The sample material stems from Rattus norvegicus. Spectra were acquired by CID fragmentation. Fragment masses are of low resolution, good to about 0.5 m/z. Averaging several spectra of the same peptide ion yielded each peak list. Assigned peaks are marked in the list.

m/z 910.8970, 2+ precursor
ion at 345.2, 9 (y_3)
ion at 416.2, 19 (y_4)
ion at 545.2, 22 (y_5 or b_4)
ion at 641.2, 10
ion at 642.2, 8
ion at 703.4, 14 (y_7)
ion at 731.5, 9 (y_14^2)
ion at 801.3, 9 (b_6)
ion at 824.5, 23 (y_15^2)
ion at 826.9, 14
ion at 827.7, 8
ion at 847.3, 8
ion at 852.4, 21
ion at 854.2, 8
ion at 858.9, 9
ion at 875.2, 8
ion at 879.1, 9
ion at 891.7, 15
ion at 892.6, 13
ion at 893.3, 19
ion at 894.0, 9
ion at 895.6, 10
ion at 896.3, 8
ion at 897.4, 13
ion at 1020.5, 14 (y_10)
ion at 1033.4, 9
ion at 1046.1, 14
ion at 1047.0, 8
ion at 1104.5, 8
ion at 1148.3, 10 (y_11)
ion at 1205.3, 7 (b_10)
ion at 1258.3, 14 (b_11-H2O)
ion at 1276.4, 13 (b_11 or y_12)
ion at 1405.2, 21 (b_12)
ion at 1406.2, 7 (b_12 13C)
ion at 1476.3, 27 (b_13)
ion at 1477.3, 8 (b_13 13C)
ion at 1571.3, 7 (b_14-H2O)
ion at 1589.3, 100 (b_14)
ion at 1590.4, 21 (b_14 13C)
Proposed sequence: [+42.0106]-MWNAQQDSDSAEALGR, probability 0.99
Elemental formula: C74H113N23O29S; Protein: Glutamate carboxypeptidase 2 (Folh1, P70627); Residues the ladder does not order: N3-Q5, D7-D9, A11-E12, G15-R16